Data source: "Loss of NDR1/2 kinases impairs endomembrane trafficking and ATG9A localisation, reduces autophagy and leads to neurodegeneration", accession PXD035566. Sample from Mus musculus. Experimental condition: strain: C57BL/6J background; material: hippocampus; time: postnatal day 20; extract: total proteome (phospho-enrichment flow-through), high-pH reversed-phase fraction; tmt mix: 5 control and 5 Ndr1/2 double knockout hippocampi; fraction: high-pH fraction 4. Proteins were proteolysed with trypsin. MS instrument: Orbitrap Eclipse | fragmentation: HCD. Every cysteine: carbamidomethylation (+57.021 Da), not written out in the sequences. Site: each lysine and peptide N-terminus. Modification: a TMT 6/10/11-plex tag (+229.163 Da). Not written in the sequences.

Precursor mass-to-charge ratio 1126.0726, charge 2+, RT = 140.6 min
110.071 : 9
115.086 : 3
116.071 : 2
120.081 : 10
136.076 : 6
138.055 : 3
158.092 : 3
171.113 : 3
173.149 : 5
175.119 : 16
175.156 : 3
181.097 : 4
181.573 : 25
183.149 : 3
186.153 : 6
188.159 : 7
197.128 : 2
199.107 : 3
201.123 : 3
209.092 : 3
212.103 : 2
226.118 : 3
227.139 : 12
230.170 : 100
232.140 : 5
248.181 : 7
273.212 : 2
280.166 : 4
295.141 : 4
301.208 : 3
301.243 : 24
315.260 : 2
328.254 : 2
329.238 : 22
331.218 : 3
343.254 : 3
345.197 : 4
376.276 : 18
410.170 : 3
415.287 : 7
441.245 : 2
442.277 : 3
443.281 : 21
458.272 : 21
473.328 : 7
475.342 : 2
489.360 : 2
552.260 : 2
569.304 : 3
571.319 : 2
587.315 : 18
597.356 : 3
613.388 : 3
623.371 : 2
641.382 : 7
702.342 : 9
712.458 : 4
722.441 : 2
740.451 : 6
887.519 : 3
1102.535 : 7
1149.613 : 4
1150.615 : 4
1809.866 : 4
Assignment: VNPTVFFDITADDEP[+15.9949]LGR, probability 0.75
Peak labels: 230.170: tag ion, 301.243: a1, 329.238: b1, 458.272: y4, 443.281: b2, 587.315: y5, 175.119: y1, 120.081: Imm-F, 702.342: y6, 1102.535: y10, 415.287: a2, 641.382: b4, 740.451: b5, 232.140: y2, 1150.615: b8 13C, 1149.613: b8, 712.458: a5, 569.304: y5-H2O, 887.519: b6, 410.170: FFD internal, 158.092: y1-NH3, 613.388: a4, 441.245: y4-NH3, 623.371: b4-H2O, 722.441: b5-H2O